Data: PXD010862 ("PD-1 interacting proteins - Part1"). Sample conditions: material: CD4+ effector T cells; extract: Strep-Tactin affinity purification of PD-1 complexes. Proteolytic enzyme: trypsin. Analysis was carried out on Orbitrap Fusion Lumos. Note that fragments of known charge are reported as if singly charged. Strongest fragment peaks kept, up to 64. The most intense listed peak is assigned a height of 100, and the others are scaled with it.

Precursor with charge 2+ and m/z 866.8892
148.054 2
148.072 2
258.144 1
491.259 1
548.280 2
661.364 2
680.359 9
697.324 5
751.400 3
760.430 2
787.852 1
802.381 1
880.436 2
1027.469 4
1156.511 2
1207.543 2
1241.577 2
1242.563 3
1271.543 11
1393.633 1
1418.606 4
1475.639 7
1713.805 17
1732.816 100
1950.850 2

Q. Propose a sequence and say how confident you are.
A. SAVGFN[+0.9840]EM[+15.9949]EAPTTAYK
Posterior probability: 0.99

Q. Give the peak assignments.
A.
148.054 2 ?
148.072 2 ?
258.144 1 b3
491.259 1 ?
548.280 2 ?
661.364 2 ?
680.359 9 y6
697.324 5 ?
751.400 3 y7
760.430 2 ?
787.852 1 y14^2
802.381 1 ?
880.436 2 y8
1027.469 4 y9
1156.511 2 y10
1207.543 2 y11-CH4SO
1241.577 2 ?
1242.563 3 ?
1271.543 11 y11
1393.633 1 ?
1418.606 4 y12
1475.639 7 y13
1713.805 17 ?
1732.816 100 ?
1950.850 2 ?

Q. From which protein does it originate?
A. Hematopoietic lineage cell-specific protein (Hcls1, P49710), residues 208 to 223.

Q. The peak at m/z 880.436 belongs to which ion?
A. It is y8 at m/z 880.436: the last 8 residues (EAPTTAYK), charge 1+.

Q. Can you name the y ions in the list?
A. y6, y7, y8, y9, y10, y11, y12, y13 and y14.